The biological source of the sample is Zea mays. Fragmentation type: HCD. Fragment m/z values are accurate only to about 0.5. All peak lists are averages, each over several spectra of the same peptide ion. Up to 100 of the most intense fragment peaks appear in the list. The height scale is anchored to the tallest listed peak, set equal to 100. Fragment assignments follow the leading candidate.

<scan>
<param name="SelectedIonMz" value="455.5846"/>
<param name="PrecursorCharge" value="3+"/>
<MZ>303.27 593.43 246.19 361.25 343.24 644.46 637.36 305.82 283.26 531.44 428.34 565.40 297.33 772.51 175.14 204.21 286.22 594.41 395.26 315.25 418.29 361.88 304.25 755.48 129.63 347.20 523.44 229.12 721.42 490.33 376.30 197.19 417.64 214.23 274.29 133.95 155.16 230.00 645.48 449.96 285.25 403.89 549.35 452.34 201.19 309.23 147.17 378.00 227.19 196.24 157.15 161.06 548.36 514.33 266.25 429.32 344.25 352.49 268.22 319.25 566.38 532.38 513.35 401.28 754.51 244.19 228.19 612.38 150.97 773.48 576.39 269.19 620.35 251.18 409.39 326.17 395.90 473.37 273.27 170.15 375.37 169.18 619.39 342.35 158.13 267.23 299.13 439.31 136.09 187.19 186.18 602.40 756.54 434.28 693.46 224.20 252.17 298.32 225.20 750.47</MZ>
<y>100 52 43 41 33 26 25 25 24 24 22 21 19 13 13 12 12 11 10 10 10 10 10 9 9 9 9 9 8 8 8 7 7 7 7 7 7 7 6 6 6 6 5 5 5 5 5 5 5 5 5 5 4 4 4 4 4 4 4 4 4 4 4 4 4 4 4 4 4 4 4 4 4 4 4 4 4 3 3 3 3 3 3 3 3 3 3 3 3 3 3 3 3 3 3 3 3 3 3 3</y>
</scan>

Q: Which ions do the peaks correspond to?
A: 175.14 y1 +R; 303.27 y2 +Q; 418.29 y3 +D; 531.44 y4 +I; 644.46 y5 +I; 772.51 y6 +Q; 214.23 b2 +RG; 343.24 b3 +E; 593.43 b5 +LH; 297.33 b5^2+; 721.42 b6 +Q; 361.25 b6^2+; 286.22 y2-NH3; 755.48 y6-NH3; 196.24 b2-H2O; 186.18 a2; 315.25 a3; 428.34 a4; 532.38 y4 iso1; 594.41 b5 iso1; 645.48 y5 iso1; 756.54 y6-NH3 iso1; 773.48 y6 iso1

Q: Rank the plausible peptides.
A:
#1 RGELHQIIDQR (99%)